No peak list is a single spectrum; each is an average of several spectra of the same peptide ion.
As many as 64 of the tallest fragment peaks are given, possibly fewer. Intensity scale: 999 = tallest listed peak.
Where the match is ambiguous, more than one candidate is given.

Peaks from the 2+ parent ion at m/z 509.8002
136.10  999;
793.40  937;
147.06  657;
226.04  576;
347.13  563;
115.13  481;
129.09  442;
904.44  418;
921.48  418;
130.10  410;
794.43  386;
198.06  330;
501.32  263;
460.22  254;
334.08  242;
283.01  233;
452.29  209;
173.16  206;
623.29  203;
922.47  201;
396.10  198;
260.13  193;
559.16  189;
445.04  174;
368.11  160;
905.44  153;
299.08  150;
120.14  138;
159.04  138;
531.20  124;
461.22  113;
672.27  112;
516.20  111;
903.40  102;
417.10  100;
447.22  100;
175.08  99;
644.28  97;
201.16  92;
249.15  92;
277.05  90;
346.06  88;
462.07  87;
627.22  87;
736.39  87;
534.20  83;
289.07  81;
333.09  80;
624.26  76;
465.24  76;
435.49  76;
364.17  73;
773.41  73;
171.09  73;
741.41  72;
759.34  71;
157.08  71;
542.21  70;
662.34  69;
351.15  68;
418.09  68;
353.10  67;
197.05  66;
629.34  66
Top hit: PQGLYISLK [0.99]
Chemical formula: C48H79N11O13
Calculated monoisotopic mass: 1017.5859 Da
Explained intensity: 63%
Order taken from the database: none
Marked peaks: {"129.09": "y1-H2O", "136.10": "immonium Y", "147.06": "y1", "198.06": "a2", "226.04": "b2", "260.13": "y2", "283.01": "b3", "347.13": "y3", "396.10": "b4", "460.22": "y4", "531.20": "a5", "542.21": "b5-NH3", "559.16": "b5", "623.29": "y5", "624.26": "y5 isotope", "644.28": "a6", "672.27": "b6", "736.39": "y6", "741.41": "b7-H2O", "759.34": "b7", "793.40": "y7", "794.43": "y7 isotope", "903.40": "y8-H2O", "904.44": "y8-NH3", "905.44": "y8-NH3 isotope", "921.48": "y8", "922.47": "y8 isotope"}

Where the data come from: The origin of the sample is Zea mays. Ion dissociation was performed by HCD. Fragment tolerance: 0.5 m/z.